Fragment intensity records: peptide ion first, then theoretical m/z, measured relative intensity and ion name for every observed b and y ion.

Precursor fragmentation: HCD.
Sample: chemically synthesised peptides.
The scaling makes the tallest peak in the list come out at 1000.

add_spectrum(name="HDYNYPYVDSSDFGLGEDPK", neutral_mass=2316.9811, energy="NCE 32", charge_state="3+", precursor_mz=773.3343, Mz=np.array([693.263, 244.166, 953.379, 530.199, 715.362, 545.257, 1266.548, 862.430, 395.661, 977.457, 1064.490, 1052.447, 1151.521, 253.093, 658.341, 147.113, 359.193, 416.156, 347.135, 1365.617, 1167.474, 790.315, 764.844, 1456.565, 477.193, 488.235, 329.674]), I=np.array([1000, 647, 340, 333, 277, 214, 190, 172, 139, 126, 120, 120, 110, 103, 77, 76, 69, 68, 66, 64, 43, 41, 37, 36, 22, 19, 16]), assignment=["b5", "y2", "b7", "b4", "y7", "y5", "y12", "y8", "b6²⁺", "y9", "y10", "b8", "y11", "b2", "y6", "y1", "y3", "b3", "b5²⁺", "y13", "b9", "b6", "y14²⁺", "b12", "b7²⁺", "y4", "y6²⁺"])

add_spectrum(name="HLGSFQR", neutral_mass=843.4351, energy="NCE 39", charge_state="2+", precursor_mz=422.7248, Mz=np.array([594.299, 175.119, 707.383, 251.150, 308.172, 395.204, 303.178]), I=np.array([1000, 842, 787, 662, 142, 122, 78]), assignment=["y5", "y1", "y6", "b2", "b3", "b4", "y2"])

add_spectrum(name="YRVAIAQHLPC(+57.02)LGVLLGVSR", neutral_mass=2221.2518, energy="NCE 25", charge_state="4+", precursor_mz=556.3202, Mz=np.array([789.932, 418.241, 740.398, 846.474, 531.325, 644.409, 655.345, 419.240, 266.166, 493.934, 711.887, 322.708, 361.219, 1052.600, 526.957, 526.804, 800.499, 262.151, 474.927, 437.233, 564.652, 743.477, 931.527, 621.354, 175.119, 939.516]), I=np.array([1000, 713, 597, 562, 400, 195, 146, 103, 78, 73, 65, 61, 61, 59, 42, 34, 24, 22, 20, 19, 17, 15, 14, 12, 11, 9]), assignment=["b14²⁺", "y4", "b13²⁺", "b15²⁺", "y5", "y6", "b11²⁺", "b3", "y5²⁺", "b13³⁺", "b12²⁺", "y6²⁺", "y3", "b9", "b14³⁺", "b9²⁺", "y8", "y2", "b12³⁺", "b11³⁺", "b15³⁺", "y7", "b17²⁺", "b17³⁺", "y1", "b8"])

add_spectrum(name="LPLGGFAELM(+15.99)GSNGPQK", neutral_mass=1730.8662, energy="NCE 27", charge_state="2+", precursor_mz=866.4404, Mz=np.array([809.898, 1147.541, 947.461, 687.342, 1408.653, 211.144, 543.289, 1076.504, 585.340, 1294.610, 429.246, 147.113, 324.228, 785.419, 656.377, 381.250]), I=np.array([1000, 344, 319, 305, 298, 250, 231, 229, 139, 126, 121, 120, 114, 107, 88, 84]), assignment=["y16²⁺", "y11", "y9", "y7", "y14", "b2", "y5", "y10", "b6", "y12", "y4", "y1", "b3", "b8", "b7", "b4"])

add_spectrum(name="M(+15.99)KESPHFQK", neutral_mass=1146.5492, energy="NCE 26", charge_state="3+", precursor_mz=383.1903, Mz=np.array([422.240, 328.679, 363.666, 147.113, 276.138, 656.352, 500.764, 436.717, 372.195, 559.299, 743.383, 726.324, 492.212, 280.153, 501.229, 295.136, 437.200, 589.265, 872.426, 275.171]), I=np.array([1000, 754, 691, 569, 515, 506, 463, 434, 394, 360, 349, 338, 333, 254, 199, 142, 128, 109, 91, 88]), assignment=["y3", "y5²⁺", "b6²⁺", "y1", "b2", "y5", "y8²⁺", "y7²⁺", "y6²⁺", "y4", "y6", "b6", "b4", "y4²⁺", "b8²⁺", "b5²⁺", "b7²⁺", "b5", "y7", "y2"])

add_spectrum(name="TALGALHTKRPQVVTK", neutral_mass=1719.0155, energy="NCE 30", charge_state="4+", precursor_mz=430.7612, Mz=np.array([516.651, 478.956, 717.931, 173.092, 540.330, 597.359, 528.830, 459.949, 653.901, 147.113, 436.270, 689.420, 248.160, 398.575, 478.306, 671.409, 736.938, 286.176, 414.259, 774.473, 347.229, 1056.652, 332.692, 352.889]), I=np.array([1000, 515, 192, 183, 178, 107, 74, 61, 48, 41, 32, 32, 27, 25, 17, 11, 9, 8, 7, 7, 5, 4, 2, 2]), assignment=["y14³⁺", "y13³⁺", "y13²⁺", "b2", "y15³⁺", "y10²⁺", "y9²⁺", "y12³⁺", "y11²⁺", "y1", "y11³⁺", "y12²⁺", "y2", "y10³⁺", "y8²⁺", "y6", "b14²⁺", "b3", "y7²⁺", "y14²⁺", "y3", "y9", "b7²⁺", "y9³⁺"])